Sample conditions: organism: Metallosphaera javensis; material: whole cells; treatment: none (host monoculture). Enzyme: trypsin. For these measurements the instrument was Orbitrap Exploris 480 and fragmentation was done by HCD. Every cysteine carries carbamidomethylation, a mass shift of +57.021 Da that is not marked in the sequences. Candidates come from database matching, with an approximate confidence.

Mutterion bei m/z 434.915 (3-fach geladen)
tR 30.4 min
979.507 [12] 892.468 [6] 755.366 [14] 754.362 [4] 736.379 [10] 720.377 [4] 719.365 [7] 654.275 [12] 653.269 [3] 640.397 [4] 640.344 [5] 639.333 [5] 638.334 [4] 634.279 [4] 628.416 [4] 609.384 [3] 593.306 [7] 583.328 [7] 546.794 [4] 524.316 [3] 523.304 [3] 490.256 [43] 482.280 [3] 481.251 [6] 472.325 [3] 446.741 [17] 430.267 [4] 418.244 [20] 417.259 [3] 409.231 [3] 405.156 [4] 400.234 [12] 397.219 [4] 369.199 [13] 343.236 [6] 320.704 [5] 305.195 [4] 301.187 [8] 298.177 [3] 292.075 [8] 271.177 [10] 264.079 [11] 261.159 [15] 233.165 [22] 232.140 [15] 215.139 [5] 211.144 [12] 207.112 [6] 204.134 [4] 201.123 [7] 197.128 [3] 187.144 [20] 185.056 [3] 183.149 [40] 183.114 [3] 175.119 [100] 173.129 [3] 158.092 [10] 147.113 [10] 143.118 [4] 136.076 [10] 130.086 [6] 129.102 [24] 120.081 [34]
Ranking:
* LPISGVH[+15.9949]TLHGR (moderate, 75%)
* anything else (very weak, 25%)
Observed mass: 1301.723 Da
Peak labels: 175.119 [y1]; 232.140 [y2]; 369.199 [y3]; 482.280 [y4]; 583.328 [y5]; 736.379 [y6]; 892.468 [y8]; 446.741 [y8++]; 979.507 [y9]; 490.256 [y9++]; 546.794 [y10++]; 397.219 [y11+++]; 211.144 [b2]; 158.092 [y1-NH3]; 719.365 [y6-NH3]; 481.251 [y9-H2O++]; 183.149 [a2]; 173.129 [internal-IS-CO]; 183.114 [internal-IS-H2O]; 187.144 [internal-TL-CO]; 197.128 [internal-TL-H2O]; 201.123 [internal-IS]; 215.139 [internal-TL]; 298.177 [internal-PIS]